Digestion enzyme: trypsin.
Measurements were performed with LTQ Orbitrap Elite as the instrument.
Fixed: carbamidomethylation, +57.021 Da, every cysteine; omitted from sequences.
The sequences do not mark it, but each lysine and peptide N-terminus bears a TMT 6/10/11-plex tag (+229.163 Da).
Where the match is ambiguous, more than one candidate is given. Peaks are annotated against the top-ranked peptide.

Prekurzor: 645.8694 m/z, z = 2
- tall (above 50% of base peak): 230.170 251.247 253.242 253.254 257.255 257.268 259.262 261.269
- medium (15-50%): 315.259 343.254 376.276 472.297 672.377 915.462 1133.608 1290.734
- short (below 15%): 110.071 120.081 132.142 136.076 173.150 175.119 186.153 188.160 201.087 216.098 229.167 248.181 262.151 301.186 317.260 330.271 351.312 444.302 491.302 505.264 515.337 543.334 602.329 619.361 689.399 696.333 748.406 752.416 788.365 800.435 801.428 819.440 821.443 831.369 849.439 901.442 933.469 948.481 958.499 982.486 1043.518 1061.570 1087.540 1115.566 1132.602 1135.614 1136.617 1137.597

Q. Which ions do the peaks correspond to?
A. y1 +K at 376.276 | y2 +D at 491.302 | y3 +Q at 619.361 | y4 +E at 748.406 | y5 +A at 819.440 | y6 +E at 948.481 | b1 +L at 343.254 | b2 +E at 472.297 | b3 +A at 543.334 | b4 +E at 672.377 | b5 +Q at 800.435 | b6 +D at 915.462 | y3-NH3 at 602.329 | y5-H2O at 801.428 | a1 at 315.259 | a2 at 444.302 | a3 at 515.337 | p at 1290.734 | cleaved tag at 230.170

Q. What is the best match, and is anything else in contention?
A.
* LEAEQDK, probability 0.99

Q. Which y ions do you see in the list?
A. y1, y2, y3, y4, y5 and y6.

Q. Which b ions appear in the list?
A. b1, b2, b3, b4, b5 and b6.

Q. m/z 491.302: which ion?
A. The peak at m/z 491.302 is assigned to y2, which represents the last 2 residues (DK), charge 1+.

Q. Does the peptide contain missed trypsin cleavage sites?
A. The peptide contains none.